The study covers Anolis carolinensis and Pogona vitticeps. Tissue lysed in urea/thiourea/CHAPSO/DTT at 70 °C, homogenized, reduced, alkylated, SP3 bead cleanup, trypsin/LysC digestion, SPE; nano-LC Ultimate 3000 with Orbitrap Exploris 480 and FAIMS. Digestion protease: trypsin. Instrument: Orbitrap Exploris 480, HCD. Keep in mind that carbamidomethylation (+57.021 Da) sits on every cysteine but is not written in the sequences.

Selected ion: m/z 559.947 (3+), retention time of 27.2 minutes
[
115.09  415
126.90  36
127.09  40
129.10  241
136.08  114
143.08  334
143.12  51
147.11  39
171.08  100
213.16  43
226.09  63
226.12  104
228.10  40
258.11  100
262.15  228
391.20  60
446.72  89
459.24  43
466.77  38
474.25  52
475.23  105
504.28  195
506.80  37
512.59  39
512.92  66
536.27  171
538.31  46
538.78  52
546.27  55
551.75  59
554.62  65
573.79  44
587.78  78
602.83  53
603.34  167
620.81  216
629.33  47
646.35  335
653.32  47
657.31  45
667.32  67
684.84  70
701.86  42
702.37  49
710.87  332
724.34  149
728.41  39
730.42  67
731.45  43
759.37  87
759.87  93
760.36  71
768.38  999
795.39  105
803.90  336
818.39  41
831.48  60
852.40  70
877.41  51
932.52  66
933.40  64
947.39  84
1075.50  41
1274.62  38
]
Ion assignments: 262.15 = y2 +SR, 391.20 = y3 +E, 504.28 = y4 +I, 603.34 = y5 +V, 731.45 = y6 +K, 538.31 = y9(2+) +RGM, 602.83 = y10(2+) +E, 646.35 = y11(2+) +S, 710.87 = y12(2+) +E, 768.38 = y13(2+) +D, 512.59 = y13(3+), 803.90 = y14(2+) +A, 143.08 = b2 +AA, 258.11 = b3 +D, 947.39 = b9, 1075.50 = b10 +K, 587.78 = b11(2+) +V, 701.86 = y12-H2O(2+), 759.37 = y13-H2O(2+), 759.87 = y13-NH3(2+), 795.39 = y14-NH3(2+), 115.09 = a2, 213.16 = VI internal, 512.92 = y13(3+) isotope
Best candidate: AADESERGMKVIESR
Chance of being right: 0.99
Mods: none
Calculated mass: 1676.8152 Da
Matched intensity: 60%
Bond coverage: 11 of 14
Protein's organism: Pogona vitticeps
Measured neutral mass: 1676.819 Da